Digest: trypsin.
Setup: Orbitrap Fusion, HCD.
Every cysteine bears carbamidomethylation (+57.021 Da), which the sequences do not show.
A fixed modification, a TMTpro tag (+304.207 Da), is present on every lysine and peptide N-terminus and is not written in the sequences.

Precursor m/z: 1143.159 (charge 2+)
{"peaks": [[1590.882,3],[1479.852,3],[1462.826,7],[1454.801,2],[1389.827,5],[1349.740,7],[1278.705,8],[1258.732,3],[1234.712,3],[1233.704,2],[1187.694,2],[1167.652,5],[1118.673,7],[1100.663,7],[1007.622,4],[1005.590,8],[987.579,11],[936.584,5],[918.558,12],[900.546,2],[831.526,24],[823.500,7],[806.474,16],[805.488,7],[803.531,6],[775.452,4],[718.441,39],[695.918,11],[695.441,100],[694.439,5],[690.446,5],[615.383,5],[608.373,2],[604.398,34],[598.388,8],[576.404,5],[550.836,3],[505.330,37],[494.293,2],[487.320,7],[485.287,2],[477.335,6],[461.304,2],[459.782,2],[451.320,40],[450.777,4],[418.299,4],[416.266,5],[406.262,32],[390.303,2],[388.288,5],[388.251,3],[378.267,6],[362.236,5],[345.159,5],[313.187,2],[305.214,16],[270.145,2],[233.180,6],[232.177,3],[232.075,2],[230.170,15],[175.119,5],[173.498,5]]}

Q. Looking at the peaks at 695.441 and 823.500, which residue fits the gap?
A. Delta = 128.059; match: glutamine (Q) (residue mass 128.059).

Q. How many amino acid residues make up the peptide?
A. 15 residues in total.

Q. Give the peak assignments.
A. 451.320 [y1 +K], 598.388 [y2 +F], 695.441 [y3 +P], 823.500 [y4 +Q], 936.584 [y5 +L], 1007.622 [y6 +A], 1167.652 [y7 +C], 1454.801 [y10 +SSL], 406.262 [b1 +T], 505.330 [b2 +V], 604.398 [b3 +V], 718.441 [b4 +N], 831.526 [b5 +I], 918.558 [b6 +S], 1005.590 [b7 +S], 1118.673 [b8 +L], 1278.705 [b9 +C], 1349.740 [b10 +A], 1462.826 [b11 +L], 1590.882 [b12 +Q], 805.488 [y4-H2O], 806.474 [y4-NH3], 487.320 [b2-H2O], 900.546 [b6-H2O], 987.579 [b7-H2O], 1100.663 [b8-H2O], 378.267 [a1], 477.335 [a2], 576.404 [a3], 690.446 [a4], 803.531 [a5], 232.075 [internal CA], 313.187 [internal VVN], 345.159 [internal LCA], 305.214 [whole tag]

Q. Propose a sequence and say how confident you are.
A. TVVNISSLCALQPFK
Certainty: very high, 99%